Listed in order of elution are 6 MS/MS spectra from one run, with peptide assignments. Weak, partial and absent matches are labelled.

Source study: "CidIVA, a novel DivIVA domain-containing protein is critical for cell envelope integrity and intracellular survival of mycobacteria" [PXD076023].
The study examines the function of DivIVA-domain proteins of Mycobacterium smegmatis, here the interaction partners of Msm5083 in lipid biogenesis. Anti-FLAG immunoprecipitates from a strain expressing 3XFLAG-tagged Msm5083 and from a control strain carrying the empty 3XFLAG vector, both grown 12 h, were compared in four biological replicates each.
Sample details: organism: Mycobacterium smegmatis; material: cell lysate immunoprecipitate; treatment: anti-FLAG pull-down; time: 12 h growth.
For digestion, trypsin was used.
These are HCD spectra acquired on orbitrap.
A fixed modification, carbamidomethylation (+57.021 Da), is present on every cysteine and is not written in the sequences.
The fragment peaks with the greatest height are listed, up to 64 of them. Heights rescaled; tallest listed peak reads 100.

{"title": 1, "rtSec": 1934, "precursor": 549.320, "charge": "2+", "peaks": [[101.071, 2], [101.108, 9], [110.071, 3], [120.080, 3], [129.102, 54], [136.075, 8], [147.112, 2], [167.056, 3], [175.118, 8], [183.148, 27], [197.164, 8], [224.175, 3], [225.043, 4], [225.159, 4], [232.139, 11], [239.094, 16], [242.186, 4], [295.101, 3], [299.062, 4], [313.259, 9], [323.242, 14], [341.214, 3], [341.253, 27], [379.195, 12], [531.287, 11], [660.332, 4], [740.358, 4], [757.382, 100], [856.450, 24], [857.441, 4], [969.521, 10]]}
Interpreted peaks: 101.108 a1 | 175.118 y1 | 224.175 b2-H2O | 225.159 b2-NH3 | 232.139 y2 | 242.186 b2 | 313.259 a3 | 323.242 b3-H2O | 341.253 b3 | 379.195 y7++ | 531.287 y5 | 660.332 y6 | 740.358 y7-NH3 | 757.382 y7 | 856.450 y8
Proposed sequence: KLVPEGIEGR, high, 99%
Theoretical neutral mass: 1096.6241 Da
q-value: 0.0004

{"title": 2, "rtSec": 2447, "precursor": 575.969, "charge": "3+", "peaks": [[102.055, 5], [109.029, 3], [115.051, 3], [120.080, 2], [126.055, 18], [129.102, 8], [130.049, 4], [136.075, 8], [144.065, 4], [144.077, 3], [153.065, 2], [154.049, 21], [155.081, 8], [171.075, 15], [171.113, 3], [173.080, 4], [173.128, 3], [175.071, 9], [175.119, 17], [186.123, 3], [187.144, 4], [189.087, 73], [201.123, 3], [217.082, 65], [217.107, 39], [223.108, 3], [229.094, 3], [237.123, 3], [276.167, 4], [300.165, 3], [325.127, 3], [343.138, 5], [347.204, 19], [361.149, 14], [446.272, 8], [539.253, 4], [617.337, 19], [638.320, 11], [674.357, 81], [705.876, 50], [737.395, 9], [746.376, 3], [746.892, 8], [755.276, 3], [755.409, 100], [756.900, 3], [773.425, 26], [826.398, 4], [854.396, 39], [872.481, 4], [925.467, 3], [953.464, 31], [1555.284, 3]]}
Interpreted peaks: 102.055 imm. E | 115.051 int. GG | 171.113 int. VA | 175.119 y1 | 189.087 a2 | 217.082 b2 | 229.094 int. GGN | 276.167 y2 | 300.165 y6-H2O++ | 347.204 y3 | 446.272 y4 | 617.337 y6 | 674.357 y7 | 705.876 y14++ | 746.892 y15-NH3++ | 755.409 y15++ | 773.425 y8 | 854.396 b8 | 925.467 a9 | 953.464 b9
Proposed sequence: SEVGD[-18.0106]RVEVVGGNVATR, medium, 65%; SEVGDRVE[-18.0106]VVGGNVATR, very low, 20%; none of these, very low, 15%
These differ only in where the modification sits.

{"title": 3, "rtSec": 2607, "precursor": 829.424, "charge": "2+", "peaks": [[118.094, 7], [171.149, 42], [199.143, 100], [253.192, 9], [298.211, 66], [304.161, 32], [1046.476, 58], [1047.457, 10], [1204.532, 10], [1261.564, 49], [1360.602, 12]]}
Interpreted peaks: 171.149 a2 | 199.143 b2 | 298.211 b3 | 304.161 y2 | 1046.476 y10 | 1204.532 y12 | 1261.564 y13
Proposed sequence: VVVVGGTPEAAASTN[+0.9840]ER, fairly high, 90%
Theoretical neutral mass: 1656.8319 Da
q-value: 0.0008

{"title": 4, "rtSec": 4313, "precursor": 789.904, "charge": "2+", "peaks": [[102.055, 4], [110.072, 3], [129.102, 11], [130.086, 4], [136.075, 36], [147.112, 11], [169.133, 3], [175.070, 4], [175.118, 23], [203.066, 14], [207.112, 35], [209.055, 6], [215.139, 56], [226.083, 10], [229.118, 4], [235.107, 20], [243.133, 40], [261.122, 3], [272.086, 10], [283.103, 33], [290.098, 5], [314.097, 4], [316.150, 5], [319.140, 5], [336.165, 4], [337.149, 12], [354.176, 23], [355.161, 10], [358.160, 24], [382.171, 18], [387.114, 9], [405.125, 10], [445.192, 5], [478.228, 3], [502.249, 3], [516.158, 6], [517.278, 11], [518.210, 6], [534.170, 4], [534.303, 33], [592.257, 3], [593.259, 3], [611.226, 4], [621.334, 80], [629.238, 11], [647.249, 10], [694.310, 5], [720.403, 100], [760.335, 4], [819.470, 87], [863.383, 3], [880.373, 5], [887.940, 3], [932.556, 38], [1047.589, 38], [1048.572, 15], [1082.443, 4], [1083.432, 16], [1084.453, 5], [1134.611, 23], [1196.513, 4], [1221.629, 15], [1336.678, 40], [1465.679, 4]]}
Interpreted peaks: 102.055 imm. E | 136.075 imm. Y | 175.070 int. SS | 175.118 y1 | 203.066 int. DS | 215.139 a2 | 229.118 int. DL | 243.133 b2 | 261.122 int. PY | 272.086 int. DSS-H2O | 290.098 int. DSS | 316.150 int. SDL | 358.160 b3 | 405.125 int. DSSD | 445.192 b4 | 517.278 y4-NH3 | 534.303 y4 | 621.334 y5 | 629.238 b6-H2O | 647.249 b6 | 720.403 y6 | 760.335 b7 | 819.470 y7 | 932.556 y8 | 1047.589 y9 | 1134.611 y10 | 1336.678 y12
Proposed sequence: LEDSSDLVVSPYVR, high, 99%
Theoretical neutral mass: 1577.7937 Da
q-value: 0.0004

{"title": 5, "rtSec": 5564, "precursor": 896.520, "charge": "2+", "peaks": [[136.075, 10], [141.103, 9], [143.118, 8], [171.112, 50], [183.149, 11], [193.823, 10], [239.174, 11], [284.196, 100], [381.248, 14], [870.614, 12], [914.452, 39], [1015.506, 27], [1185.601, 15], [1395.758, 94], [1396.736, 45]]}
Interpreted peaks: 143.118 a2 | 171.112 b2 | 284.196 b3 | 381.248 int. LPLG | 914.452 y8 | 1015.506 y9 | 1185.601 y11 | 1395.758 y13
Proposed sequence: AVLLPLGLTPEQVSQAR, fairly high, 90%
Theoretical neutral mass: 1791.0254 Da
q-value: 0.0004

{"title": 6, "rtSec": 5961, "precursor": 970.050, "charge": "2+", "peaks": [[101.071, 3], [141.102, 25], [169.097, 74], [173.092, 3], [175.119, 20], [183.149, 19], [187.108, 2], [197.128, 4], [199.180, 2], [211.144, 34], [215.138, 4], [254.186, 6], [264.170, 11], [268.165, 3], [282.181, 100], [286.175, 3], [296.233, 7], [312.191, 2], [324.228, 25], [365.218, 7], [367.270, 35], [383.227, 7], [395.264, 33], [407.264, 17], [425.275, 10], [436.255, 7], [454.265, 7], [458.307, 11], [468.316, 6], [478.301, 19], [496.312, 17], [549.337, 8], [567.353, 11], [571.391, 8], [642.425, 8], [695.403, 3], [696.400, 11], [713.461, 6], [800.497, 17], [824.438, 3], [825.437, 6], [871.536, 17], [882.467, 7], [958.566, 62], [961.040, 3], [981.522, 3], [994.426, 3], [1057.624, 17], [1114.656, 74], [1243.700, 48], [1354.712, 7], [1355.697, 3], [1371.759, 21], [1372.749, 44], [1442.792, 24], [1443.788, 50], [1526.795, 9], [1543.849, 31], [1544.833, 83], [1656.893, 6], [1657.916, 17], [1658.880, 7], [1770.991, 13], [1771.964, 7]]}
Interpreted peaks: 141.102 a2 | 169.097 b2 | 173.092 int. TA | 175.119 y1 | 183.149 int. PL-CO | 187.108 int. VS | 197.128 int. IT-H2O | 211.144 int. PL | 215.138 int. IT | 254.186 a3 | 264.170 b3-H2O | 268.165 int. ITA-H2O | 282.181 b3 | 286.175 int. ITA | 324.228 int. PLI | 367.270 a4 | 395.264 b4 | 425.275 int. PLIT | 458.307 y4 | 468.316 a5 | 478.301 b5-H2O | 496.312 b5 | 549.337 b6-H2O | 567.353 b6 | 571.391 y5 | 642.425 y6 | 696.400 b7 | 713.461 y7 | 800.497 y8 | 825.437 b8 | 871.536 y9 | 882.467 b9 | 958.566 y10 | 961.040 precursor-H2O++ | 981.522 b10 | 1057.624 y11 | 1114.656 y12 | 1243.700 y13 | 1355.697 y14-NH3 | 1372.749 y14 | 1443.788 y15 | 1544.833 y16 | 1657.916 y17 | 1770.991 y18
Proposed sequence: APLITAQ[+0.9840]EGVSASAALGLLR, high, 99%
Theoretical neutral mass: 1938.0786 Da
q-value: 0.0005